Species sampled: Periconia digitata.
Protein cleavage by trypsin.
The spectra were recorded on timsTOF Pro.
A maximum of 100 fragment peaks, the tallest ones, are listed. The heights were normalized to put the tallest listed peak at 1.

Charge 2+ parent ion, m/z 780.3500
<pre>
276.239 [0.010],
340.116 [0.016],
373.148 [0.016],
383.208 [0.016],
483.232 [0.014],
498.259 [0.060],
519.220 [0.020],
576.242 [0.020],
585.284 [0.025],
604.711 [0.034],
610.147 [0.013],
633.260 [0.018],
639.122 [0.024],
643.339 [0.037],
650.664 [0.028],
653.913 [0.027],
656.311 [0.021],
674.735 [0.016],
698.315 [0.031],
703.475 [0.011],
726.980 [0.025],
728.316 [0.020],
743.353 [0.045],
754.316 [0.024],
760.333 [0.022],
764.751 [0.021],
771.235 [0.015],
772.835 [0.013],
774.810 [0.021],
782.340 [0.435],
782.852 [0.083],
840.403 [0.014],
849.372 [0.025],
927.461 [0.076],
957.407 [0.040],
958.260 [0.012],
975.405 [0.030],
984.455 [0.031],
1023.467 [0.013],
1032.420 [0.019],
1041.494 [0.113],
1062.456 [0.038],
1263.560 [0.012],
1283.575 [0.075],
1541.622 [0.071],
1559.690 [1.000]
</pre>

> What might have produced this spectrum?
FENQGGPSSASPEPR, probability 99%

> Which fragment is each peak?
498.259  y4
927.461  y9
984.455  y10
1041.494  y11
585.284  y12++
1283.575  y13
519.220  b4
576.242  b5
633.260  b6
975.405  b10
1062.456  b11
383.208  y3-H2O
1023.467  y11-H2O
698.315  y14-NH3++
373.148  b3-H2O
957.407  b10-H2O